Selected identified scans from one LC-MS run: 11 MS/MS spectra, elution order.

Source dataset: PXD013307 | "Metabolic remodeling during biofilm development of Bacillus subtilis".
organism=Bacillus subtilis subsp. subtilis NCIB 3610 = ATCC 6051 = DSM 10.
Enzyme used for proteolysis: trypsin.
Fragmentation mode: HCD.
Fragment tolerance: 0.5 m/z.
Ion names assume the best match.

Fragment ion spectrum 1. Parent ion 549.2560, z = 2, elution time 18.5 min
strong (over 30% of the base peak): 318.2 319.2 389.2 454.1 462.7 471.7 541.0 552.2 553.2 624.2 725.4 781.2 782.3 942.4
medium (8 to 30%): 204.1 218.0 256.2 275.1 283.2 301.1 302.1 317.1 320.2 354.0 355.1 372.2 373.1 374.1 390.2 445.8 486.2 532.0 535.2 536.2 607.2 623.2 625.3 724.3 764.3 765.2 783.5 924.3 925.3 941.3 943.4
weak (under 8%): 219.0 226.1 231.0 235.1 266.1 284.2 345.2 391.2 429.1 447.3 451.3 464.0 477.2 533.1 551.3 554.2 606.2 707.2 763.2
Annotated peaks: {"204.1": "y2", "318.2": "y3", "389.2": "y4", "552.2": "y5", "623.2": "y6", "724.3": "y7", "781.2": "y8", "941.3": "y9", "471.7": "y9++", "317.1": "b3", "301.1": "y3-NH3", "372.2": "y4-NH3", "535.2": "y5-NH3", "606.2": "y6-NH3", "707.2": "y7-NH3", "764.3": "y8-NH3", "924.3": "y9-NH3", "447.3": "a5"}
Leading candidate: GVC[+57.0215]GTAYANGK, confident
Precursor mass error: +0.3 ppm; Share of listed intensity explained: 34%

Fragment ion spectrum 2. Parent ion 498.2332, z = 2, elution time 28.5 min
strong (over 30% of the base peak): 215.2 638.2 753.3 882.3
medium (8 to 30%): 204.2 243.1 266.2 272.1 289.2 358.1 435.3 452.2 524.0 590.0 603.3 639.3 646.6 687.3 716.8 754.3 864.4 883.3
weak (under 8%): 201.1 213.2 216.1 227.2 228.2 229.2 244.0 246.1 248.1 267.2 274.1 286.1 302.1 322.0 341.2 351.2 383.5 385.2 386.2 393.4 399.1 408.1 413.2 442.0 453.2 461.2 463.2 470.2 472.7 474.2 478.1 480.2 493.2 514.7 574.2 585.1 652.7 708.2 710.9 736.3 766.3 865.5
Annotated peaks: {"289.2": "y2", "452.2": "y3", "638.2": "y4", "753.3": "y5", "882.3": "y6", "243.1": "b2", "358.1": "b3", "272.1": "y2-NH3", "736.3": "y5-NH3", "864.4": "y6-H2O", "215.2": "a2", "453.2": "y3 iso1", "639.3": "y4 iso1", "754.3": "y5 iso1", "865.5": "y6-H2O iso1", "883.3": "y6 iso1"}
Leading candidate: LEDWYNR, confident
Precursor mass error: +1.0 ppm; Share of listed intensity explained: 57%

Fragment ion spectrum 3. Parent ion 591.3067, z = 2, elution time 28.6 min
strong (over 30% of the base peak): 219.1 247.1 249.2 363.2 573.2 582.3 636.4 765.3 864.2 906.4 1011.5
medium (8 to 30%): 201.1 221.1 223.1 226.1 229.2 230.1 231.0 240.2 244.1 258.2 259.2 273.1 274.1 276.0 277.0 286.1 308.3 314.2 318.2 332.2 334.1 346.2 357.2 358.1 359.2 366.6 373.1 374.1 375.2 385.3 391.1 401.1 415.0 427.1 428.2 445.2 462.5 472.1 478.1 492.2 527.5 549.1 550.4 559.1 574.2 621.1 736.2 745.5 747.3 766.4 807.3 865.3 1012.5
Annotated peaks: {"276.0": "y2", "363.2": "y3", "549.1": "y5", "636.4": "y6", "765.3": "y7", "864.2": "y8", "1011.5": "y9", "318.2": "b3", "906.4": "b9", "346.2": "y3-NH3", "747.3": "y7-H2O", "582.3": "prec-H2O++", "766.4": "y7 iso1", "865.3": "y8 iso1", "1012.5": "y9 iso1"}
Leading candidate: AVFVESSVSEK, confident
Precursor mass error: +1.1 ppm; Share of listed intensity explained: 40%

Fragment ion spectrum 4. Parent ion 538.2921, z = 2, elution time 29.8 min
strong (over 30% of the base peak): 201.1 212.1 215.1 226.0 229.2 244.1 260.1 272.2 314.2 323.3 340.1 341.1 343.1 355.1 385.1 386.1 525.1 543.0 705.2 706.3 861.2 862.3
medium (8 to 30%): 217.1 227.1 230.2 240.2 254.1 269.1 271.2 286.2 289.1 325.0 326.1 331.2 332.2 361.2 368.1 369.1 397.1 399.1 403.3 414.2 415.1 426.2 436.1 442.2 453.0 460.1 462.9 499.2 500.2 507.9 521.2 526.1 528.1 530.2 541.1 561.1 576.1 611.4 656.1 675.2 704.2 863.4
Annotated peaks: {"289.1": "y3", "576.1": "y6", "705.2": "y7", "861.2": "y9", "215.1": "b2", "272.2": "b3", "271.2": "y3-H2O", "254.1": "b3-H2O", "244.1": "a3"}
Leading candidate: TIGVELSSGGR, fairly confident
Precursor mass error: +2.5 ppm; Share of listed intensity explained: 16%

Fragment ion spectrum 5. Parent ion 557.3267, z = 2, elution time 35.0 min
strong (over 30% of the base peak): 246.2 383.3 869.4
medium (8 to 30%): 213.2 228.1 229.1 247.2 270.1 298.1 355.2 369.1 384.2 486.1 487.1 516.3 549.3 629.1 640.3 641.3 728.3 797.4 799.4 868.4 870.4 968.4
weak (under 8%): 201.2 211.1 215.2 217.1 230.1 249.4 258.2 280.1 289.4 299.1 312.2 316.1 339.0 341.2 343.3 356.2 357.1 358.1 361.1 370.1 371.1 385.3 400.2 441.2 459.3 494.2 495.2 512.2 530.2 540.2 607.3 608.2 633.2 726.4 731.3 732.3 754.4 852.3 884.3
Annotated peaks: {"246.2": "y2", "361.1": "y3", "731.3": "y6", "270.1": "b2", "383.3": "b3", "640.3": "b5", "868.4": "b7", "228.1": "y2-H2O", "229.1": "y2-NH3", "355.2": "a3"}
Leading candidate: RIIPC[+57.0215]LDVK, fairly confident
Precursor mass error: +1.1 ppm; Share of listed intensity explained: 25%

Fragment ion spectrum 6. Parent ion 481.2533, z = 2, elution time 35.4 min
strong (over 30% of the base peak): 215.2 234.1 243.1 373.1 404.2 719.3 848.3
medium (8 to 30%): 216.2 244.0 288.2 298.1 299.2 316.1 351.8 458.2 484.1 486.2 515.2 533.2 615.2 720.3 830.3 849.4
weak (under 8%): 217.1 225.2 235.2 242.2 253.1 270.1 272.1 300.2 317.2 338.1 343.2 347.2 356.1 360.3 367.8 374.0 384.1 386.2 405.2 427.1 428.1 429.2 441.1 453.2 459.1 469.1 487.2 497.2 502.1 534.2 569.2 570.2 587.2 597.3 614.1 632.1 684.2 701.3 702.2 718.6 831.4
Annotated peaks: {"234.1": "y2", "347.2": "y3", "404.2": "y4", "533.2": "y5", "719.3": "y6", "848.3": "y7", "243.1": "b2", "429.2": "b3", "615.2": "b5", "386.2": "y4-H2O", "515.2": "y5-H2O", "701.3": "y6-H2O", "830.3": "y7-H2O", "597.3": "b5-H2O", "215.2": "a2", "587.2": "a5", "405.2": "y4 iso1", "534.2": "y5 iso1", "720.3": "y6 iso1", "849.4": "y7 iso1"}
Leading candidate: LEWEGIKS, confident
Precursor mass error: +0.4 ppm; Share of listed intensity explained: 60%

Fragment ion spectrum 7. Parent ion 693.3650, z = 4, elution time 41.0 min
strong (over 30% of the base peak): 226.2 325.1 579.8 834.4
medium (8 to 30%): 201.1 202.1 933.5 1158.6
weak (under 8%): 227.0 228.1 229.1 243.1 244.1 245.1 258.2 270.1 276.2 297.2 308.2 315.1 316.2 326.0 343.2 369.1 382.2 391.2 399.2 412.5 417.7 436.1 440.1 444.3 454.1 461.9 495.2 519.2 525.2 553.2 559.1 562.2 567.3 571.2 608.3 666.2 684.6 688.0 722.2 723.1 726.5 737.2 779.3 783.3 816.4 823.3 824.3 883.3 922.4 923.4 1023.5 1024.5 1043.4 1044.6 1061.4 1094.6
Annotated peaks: {"399.2": "y3", "559.1": "y4", "722.2": "y5", "823.3": "y6", "922.4": "y7", "1023.5": "y8", "1094.6": "y9", "726.5": "y12++", "315.1": "b3", "244.1": "y2-H2O", "454.1": "b5-NH3", "834.4": "b9-H2O", "723.1": "y5 iso1", "824.3": "y6 iso1", "923.4": "y7 iso1", "1024.5": "y8 iso1"}
Leading candidate: SNIVGKPVGQLLLNENATVTYC[+57.0215]HSR, fairly confident
Precursor mass error: +2.8 ppm; Share of listed intensity explained: 33%

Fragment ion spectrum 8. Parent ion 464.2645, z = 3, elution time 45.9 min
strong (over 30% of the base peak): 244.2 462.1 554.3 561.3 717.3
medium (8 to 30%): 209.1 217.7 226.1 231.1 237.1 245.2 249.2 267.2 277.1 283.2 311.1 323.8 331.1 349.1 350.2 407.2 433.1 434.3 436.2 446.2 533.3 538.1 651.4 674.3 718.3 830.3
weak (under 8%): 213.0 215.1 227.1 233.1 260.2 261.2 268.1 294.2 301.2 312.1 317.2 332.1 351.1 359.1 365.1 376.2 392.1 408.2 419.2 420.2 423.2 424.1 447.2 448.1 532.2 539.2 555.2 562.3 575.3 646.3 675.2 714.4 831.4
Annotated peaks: {"244.2": "y2", "407.2": "y3", "554.3": "y4", "717.3": "y5", "359.1": "y5++", "830.3": "y6", "349.1": "b3", "462.1": "b4", "561.3": "b5", "674.3": "b6", "419.2": "b7++", "226.1": "y2-H2O", "331.1": "b3-H2O", "408.2": "y3 iso1", "555.2": "y4 iso1", "562.3": "b5 iso1", "675.2": "b6 iso1", "718.3": "y5 iso1", "831.4": "y6 iso1"}
Leading candidate: GKYIVLYFYPK, confident
Precursor mass error: +1.4 ppm; Share of listed intensity explained: 49%

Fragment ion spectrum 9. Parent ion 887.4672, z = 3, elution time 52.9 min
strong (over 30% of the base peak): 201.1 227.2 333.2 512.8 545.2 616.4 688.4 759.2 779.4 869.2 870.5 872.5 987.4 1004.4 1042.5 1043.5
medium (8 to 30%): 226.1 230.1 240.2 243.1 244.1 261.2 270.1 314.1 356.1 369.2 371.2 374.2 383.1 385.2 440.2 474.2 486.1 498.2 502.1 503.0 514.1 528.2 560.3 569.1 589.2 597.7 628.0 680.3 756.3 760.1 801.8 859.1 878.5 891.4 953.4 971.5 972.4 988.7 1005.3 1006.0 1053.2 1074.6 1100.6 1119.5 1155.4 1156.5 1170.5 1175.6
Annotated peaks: {"333.2": "y3", "545.2": "y5", "616.4": "y6", "779.4": "y7", "1004.4": "y9", "1119.5": "y10", "560.3": "y10++", "870.5": "b8", "971.5": "b9", "1042.5": "b10", "628.0": "b12++", "1005.3": "y9 iso1", "1043.5": "b10 iso1"}
Leading candidate: KLITADDITAIVSVTDPQYAPDGTR, fairly confident
Precursor mass error: +3.5 ppm; Share of listed intensity explained: 30%

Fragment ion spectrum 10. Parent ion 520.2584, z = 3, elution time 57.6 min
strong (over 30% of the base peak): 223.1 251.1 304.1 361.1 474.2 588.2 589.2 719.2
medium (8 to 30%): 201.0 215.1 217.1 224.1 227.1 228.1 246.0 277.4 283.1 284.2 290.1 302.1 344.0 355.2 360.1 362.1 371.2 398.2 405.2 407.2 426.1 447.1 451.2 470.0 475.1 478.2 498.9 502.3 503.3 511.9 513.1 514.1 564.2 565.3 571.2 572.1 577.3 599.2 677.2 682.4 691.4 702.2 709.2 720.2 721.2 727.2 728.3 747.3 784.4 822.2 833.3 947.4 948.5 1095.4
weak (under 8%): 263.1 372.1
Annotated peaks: {"290.1": "y2", "361.1": "y3", "474.2": "y4", "588.2": "y5", "719.2": "y6", "360.1": "y6++", "947.4": "y8", "215.1": "b2", "302.1": "b3", "727.2": "b6", "571.2": "y5-NH3", "702.2": "y6-NH3", "355.2": "b6-H2O++", "362.1": "y3 iso1", "475.1": "y4 iso1", "572.1": "y5-NH3 iso1", "589.2": "y5 iso1", "728.3": "b6 iso1"}
Leading candidate: TLSYFDIMNLADR, confident
Precursor mass error: +2.3 ppm; Share of listed intensity explained: 43%

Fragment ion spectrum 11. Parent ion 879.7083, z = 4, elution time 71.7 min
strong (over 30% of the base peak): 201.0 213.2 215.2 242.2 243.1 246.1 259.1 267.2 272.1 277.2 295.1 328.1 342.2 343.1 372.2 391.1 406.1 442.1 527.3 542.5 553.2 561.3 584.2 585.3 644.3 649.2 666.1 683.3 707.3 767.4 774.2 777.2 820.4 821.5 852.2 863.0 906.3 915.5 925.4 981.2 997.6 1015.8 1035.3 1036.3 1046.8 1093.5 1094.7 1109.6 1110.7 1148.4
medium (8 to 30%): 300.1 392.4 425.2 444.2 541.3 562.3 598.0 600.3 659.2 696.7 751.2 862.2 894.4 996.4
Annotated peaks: {"391.1": "y3", "561.3": "y5", "777.2": "y7", "906.3": "y8", "1035.3": "y9", "1148.4": "y10", "300.1": "b5++", "925.4": "b8", "996.4": "b9", "1109.6": "b10", "751.2": "b13++", "562.3": "y5 iso1"}
Leading candidate: VRTLENVLAIYNNPVMVVGDAVIEESEGITDR, fairly confident
Precursor mass error: +1.8 ppm; Share of listed intensity explained: 19%